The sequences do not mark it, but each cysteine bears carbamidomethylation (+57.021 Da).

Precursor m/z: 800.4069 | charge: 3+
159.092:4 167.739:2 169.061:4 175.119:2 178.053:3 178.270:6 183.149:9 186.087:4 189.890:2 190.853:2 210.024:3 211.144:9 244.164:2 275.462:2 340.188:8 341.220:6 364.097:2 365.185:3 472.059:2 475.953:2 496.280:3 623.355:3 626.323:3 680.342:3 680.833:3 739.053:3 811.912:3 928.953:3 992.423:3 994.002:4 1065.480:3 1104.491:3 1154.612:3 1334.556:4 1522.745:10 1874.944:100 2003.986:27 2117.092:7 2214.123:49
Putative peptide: no reliable match
Measured neutral mass: 2398.199 Da

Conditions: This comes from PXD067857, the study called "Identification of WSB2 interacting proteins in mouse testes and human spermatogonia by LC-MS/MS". Organisms in this study: Homo sapiens and Mus musculus. Conditions of this sample: material: spermatogonia cell line lysate; treatment: control IgG pull-down. For digestion, trypsin was used. Instrument = Orbitrap Fusion Lumos. Note that fragments of known charge are reported as if singly charged.